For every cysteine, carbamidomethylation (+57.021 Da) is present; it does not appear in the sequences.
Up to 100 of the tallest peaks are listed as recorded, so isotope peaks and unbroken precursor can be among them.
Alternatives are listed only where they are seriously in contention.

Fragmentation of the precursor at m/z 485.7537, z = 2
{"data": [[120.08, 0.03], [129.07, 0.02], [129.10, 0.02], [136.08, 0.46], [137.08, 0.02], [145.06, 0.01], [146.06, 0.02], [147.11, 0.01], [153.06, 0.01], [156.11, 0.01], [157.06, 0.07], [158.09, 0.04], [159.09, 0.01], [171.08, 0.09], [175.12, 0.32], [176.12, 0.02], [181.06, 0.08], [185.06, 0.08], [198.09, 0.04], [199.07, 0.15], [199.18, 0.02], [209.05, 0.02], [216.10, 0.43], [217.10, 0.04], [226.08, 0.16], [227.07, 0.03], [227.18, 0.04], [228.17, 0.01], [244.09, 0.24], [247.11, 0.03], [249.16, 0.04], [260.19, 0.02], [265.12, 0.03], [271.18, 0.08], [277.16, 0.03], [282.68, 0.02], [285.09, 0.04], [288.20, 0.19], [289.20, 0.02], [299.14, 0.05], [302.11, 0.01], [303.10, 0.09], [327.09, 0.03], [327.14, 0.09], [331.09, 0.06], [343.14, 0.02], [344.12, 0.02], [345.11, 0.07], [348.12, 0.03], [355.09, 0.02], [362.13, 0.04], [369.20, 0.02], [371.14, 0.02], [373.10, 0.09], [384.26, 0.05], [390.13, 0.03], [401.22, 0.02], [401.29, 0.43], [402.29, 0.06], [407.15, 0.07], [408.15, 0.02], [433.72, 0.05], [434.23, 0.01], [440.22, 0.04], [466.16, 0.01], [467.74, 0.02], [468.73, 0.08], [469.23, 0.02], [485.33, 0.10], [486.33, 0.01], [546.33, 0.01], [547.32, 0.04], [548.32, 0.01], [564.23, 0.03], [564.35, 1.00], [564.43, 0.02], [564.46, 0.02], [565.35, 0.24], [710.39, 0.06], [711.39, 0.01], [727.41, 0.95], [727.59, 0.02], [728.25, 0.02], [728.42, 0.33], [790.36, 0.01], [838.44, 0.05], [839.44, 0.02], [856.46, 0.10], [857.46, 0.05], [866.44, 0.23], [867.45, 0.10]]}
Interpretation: NEYYLLR
Posterior probability: 0.99
Chemical formula: C45H67N11O13 | Theoretical neutral mass: 969.4920 Da | Matched intensity: 72% | Bonds covered: 6 of 6 | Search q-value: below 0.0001 | Organism: Homo sapiens | Observed mass: 969.493 Da
Fragment annotation: 175.12 = y1, 288.20 = y2, 401.29 = y3, 564.35 = y4, 282.68 = y4^2+, 727.41 = y5, 856.46 = y6, 244.09 = b2, 407.15 = b3, 158.09 = y1-17, 271.18 = y2-17, 384.26 = y3-17, 547.32 = y4-17, 710.39 = y5-17, 838.44 = y6-18, 226.08 = b2-18, 227.07 = b2-17, 390.13 = b3-17, 216.10 = a2, 199.18 = internal LL-28, 227.18 = internal LL, 249.16 = internal YL-28, 277.16 = internal YL, 440.22 = internal YYL, 136.08 = imm Y, 137.08 = imm Y iso1, 176.12 = y1 iso1, 217.10 = a2 iso1, 289.20 = y2 iso1, 402.29 = y3 iso1, 408.15 = b3 iso1, 548.32 = y4-17 iso1, 565.35 = y4 iso1, 711.39 = y5-17 iso1, 728.42 = y5 iso1, 839.44 = y6-18 iso1, 857.46 = y6 iso1

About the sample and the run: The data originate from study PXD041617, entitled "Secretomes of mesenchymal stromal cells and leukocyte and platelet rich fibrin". Organism(s): Homo sapiens. Recorded for this sample: material: L-PRF conditioned medium; extract: conditioned medium, 3 kDa ultrafiltration. The proteins were cleaved with trypsin. Run on LTQ Orbitrap Elite, fragmented with HCD.